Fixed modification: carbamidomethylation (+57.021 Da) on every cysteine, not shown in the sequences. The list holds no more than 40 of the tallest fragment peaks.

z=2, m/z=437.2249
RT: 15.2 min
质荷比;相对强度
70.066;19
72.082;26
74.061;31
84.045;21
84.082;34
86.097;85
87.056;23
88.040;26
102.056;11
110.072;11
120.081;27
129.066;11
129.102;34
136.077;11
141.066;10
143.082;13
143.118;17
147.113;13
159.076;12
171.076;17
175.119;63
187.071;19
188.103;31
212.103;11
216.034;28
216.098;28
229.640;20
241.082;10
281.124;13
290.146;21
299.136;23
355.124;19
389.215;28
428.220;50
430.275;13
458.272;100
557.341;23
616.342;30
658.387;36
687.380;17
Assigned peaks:
* 175.119 = y1+ +R
* 430.275 = y4+ +AAL
* 616.342 = y6+ +GE
* 687.380 = y7+ +A
* 187.071 = b2+ +AD
* 159.076 = a2+
* 428.220 = precursor-H2O++
* 84.045 = E-H2O immonium
* 86.097 = L/I immonium
* 88.040 = D immonium
* 102.056 = E immonium
Suggested sequence: ADAGEAALR
Match probability: 0.85
Could also be: QENLVDR, probability 0.05
The evidence is split between these peptides.
Formula: C35H60N12O14
Calculated monoisotopic mass: 872.4352 Da
Mass error: +0.1 ppm
Intensity explained: 33%
Observed mass: 872.435 Da

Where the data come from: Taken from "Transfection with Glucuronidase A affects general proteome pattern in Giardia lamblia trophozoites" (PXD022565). The sample derives from Giardia duodenalis assemblage B. Recorded for this sample: strain: WBC6; material: trophozoites; genotype: wild type (untransfected); medium: modified TYI-S-33. The digestion used trypsin. Note that the data were acquired on Q Exactive HF with HCD fragmentation.